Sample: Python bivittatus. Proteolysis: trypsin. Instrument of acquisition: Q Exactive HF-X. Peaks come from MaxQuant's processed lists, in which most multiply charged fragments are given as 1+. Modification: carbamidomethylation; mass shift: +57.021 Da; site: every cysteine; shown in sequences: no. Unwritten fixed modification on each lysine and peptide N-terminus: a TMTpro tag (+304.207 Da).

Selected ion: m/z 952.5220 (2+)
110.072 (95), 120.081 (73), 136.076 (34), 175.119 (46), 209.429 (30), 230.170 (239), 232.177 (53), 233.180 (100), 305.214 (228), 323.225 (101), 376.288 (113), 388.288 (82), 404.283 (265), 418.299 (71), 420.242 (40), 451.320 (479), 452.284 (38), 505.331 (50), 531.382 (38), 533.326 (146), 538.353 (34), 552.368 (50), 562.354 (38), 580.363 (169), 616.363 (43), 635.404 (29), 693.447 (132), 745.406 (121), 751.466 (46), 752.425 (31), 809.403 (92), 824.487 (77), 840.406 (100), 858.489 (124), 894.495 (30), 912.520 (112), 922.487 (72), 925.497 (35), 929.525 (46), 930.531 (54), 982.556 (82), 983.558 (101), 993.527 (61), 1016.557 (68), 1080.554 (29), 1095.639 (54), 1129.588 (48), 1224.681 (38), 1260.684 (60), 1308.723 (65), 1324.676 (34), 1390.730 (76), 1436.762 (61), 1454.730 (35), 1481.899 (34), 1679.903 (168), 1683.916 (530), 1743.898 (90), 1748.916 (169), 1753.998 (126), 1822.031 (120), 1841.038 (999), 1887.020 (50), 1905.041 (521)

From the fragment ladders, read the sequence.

Given a precursor m/z of 952.5220 and a charge of 2+, the neutral mass equals 1903.029 Da.

y ions read from the C-terminal end; the starting point is water plus a proton (19.018):
y1 451.320: +432.302 = K(+304.21)
y2 580.363: +129.043 = E
y3 693.447: +113.084 = L/I
y4 824.487: +131.040 = M
y6 982.556: +158.069 = a gap that fits A + S, or G + T (order open)
y7 1095.639: +113.083 = L/I
y8 1224.681: +129.042 = E
The last y ion falls 679.36 short of MH+, which corresponds to an unread stretch

b ladder, read from the N-terminal end, beginning with a proton (1.007):
b1 404.283: +403.276 = V with the terminal +304.21
b2 533.326: +129.043 = E
b4 809.403: +276.077 = a gap that fits E + M(+15.99) (order open)
b5 922.487: +113.084 = L/I
b6 993.527: +71.040 = A
b7 1080.554: +87.027 = S
b9 1324.676: +244.122 = a gap that fits F + P, or L/I + M (order open)
Gap between the last b ion and the whole peptide (MH+, less water): 561.35 = a gap that fits E + K(+304.21) (order open)

b 533.326 plus y 1224.681 differs from the neutral mass plus two protons by 147.04 = M(+15.99)

This spectrum was matched to VEM[+15.9949]EIASMLEK, which has a computed mass of 1903.029 Da. The masses do not tell L from I, so that choice is not read from the ladders.

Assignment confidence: 99%
Identified fragments:
y1 451.320
y2 580.363
y3 693.447
y4 824.487
y6 982.556
y7 1095.639
y8 1224.681
b1 404.283
b2 533.326
b4 809.403
b5 922.487
b6 993.527
b7 1080.554
b9 1324.676
y2-H2O 562.354
y5-NH3 894.495
y10-CH4SO 1436.762
b3-CH4SO 616.363
b4-CH4SO 745.406
b5-CH4SO 858.489
b6-CH4SO 929.525
b7-CH4SO 1016.557
b9-CH4SO 1260.684
a1 376.288
a2 505.331
tag ion 305.214
b6-CH4SO iso1 930.531
y6 iso1 983.558